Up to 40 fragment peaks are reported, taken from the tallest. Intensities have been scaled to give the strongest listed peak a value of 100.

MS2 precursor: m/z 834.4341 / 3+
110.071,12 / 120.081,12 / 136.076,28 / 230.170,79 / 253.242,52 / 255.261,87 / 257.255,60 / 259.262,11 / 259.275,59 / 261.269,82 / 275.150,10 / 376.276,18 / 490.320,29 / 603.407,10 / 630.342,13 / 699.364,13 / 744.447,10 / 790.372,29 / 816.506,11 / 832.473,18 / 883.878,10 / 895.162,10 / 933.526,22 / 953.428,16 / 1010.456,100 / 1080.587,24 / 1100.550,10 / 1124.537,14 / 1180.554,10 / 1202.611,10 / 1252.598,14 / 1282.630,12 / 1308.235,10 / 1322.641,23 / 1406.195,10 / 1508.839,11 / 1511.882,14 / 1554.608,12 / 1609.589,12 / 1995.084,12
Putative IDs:
1. [TMT6plex]-ANNTC[Carbamidomethyl]YGLGAAVFTNDINK[TMT6plex] (almost certain)
Monoisotopic mass: 2500.2786 Da | Mass error: +0.7 ppm | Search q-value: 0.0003 | From protein: aldehyde dehydrogenase (NAD(+)) (MGAL_10B092380B, A0A8B6DV58) | Protein's organism: Mytilus galloprovincialis | Neutral mass: 2500.280 Da
Fragment ions:
376.28 y1 +K[TMT6plex]
490.32 y2 +N
603.41 y3 +I
832.47 y5 +ND
933.53 y6 +T
1080.59 y7 +F
630.34 b4
790.37 b5 +C[Carbamidomethyl]
953.43 b6 +Y
1010.46 b7 +G
1180.55 b9 +LG
1322.64 b11 +AA
120.08 imm. F
136.08 imm. Y
230.17 intact tag

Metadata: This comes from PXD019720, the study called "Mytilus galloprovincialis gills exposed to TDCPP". Taxonomy: Mytilus galloprovincialis. Gill proteins extracted in urea/thiourea/CHAPS, pooled (4 gills), acetone-precipitated, reduced, alkylated, trypsin-digested, TMT6plex-labelled, high-pH reversed-phase fractionated (8 fractions); nanoLC-MS/MS on an LTQ Orbitrap Elite. The peptides result from digestion with trypsin. Spectra were acquired on LTQ Orbitrap Elite.